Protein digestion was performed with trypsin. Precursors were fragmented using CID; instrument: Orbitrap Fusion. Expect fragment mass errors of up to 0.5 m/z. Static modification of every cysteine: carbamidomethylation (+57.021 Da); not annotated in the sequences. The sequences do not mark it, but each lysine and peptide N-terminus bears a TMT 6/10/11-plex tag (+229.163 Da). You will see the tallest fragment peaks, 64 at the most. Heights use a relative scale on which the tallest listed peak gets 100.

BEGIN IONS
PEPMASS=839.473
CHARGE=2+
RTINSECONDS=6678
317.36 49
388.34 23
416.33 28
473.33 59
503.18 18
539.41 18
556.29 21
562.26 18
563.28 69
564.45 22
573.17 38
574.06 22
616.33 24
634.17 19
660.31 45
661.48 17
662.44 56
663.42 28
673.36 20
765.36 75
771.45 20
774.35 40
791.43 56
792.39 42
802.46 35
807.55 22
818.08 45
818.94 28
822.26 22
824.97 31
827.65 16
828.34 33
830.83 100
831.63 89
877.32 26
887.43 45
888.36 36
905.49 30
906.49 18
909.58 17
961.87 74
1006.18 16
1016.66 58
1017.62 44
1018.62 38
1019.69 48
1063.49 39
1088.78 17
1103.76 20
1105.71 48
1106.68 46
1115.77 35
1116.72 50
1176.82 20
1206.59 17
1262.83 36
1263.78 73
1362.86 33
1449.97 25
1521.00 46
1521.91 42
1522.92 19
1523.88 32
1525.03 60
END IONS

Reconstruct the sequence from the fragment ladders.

The neutral mass is 1676.931 Da for the 2+ precursor at m/z 839.473.

y ladder, read from the C-terminal end, beginning with water plus a proton (19.018):
y 573.17: +554.15 = an unread stretch
y 660.31: +87.14 = S
y 887.43: +227.12 = a gap (could be A + R, or L/I + N, or Q + V, in either order)
y 1016.66: +129.23 = E
y 1115.77: +99.11 = V
y 1262.83: +147.06 = F
MH+ - last y ion: 415.11 = a gap (could be W, or A + D, or E + G, or S + V, after taking off the terminal +229.16, in either order)

b series, reading in from the N-terminus, initial value a proton (1.007):
b1 317.36: +316.35 = S with the terminal +229.16
b2 416.33: +98.97 = V
b3 563.28: +146.95 = F
b4 662.44: +99.16 = V
b5 791.43: +128.99 = E
b6 905.49: +114.06 = N
b8 1105.71: +200.22 = a gap (could be A + E, or L/I + S, or T + V, in either order)
Subtracting water and the last b ion from MH+: 554.22 = an unread stretch

Between the cleavages of b 905.49 and y 660.31, by the precursor mass: 113.15 = L/I

Partial sequence: SVFVENLS<gap 554.15>. Any L could be I.

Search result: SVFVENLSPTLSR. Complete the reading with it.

554.15: PTLSR, 554.318 by calculation
Whole peptide: calculated 1676.930 Da, measured 1676.931.

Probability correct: 99%
What each peak is:
* 830.83 = precursor-H2O++
* 563.28 = b3
* 1016.66 = y9
* 662.44 = b4
* 791.43 = b5
* 317.36 = b1
* 1105.71 = b8
* 660.31 = y6
* 887.43 = y8
* 1017.62 = y9 iso1
* 573.17 = y5
* 1262.83 = y11
* 1115.77 = y10
* 905.49 = b6
* 416.33 = b2
* 663.42 = b4 iso1
* 388.34 = a2
* 564.45 = b3 iso1
* 556.29 = y5-NH3
* 906.49 = b6 iso1
* 661.48 = y6 iso1